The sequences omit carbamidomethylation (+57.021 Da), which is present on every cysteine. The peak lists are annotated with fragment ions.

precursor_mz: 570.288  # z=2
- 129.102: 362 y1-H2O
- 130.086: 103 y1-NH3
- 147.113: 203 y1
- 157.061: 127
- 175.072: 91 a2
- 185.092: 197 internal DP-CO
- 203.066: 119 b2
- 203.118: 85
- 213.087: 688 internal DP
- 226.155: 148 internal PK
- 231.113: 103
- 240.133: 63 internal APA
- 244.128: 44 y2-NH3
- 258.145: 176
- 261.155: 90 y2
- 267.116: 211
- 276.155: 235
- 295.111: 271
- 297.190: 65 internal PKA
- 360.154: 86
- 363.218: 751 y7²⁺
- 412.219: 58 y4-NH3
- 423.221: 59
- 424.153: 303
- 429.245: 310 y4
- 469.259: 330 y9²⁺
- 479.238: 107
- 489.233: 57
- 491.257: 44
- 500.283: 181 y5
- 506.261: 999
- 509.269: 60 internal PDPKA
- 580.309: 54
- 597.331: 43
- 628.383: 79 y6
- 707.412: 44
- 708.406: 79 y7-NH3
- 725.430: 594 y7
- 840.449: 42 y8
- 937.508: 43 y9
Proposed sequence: SDPDPKAPANK (prob. 99%)
PTMs: none
Share of listed intensity explained: 61%
Cleavages seen: 8 of 10
From protein: Medium-chain specific acyl-CoA dehydrogenase, mitochondrial (ACADM, P11310)
Protein positions: 207-217
Order not fixed by the main ion series: S1-D2, P8-A9

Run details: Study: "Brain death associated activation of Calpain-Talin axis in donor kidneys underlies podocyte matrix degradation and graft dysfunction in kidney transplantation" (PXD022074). This one is from Homo sapiens. Conditions of this sample: run type: fraction series; material: kidney cortex biopsy, pooled; fraction: gel slice 14. Proteolysis: trypsin. Spectrometer: Q Exactive HF.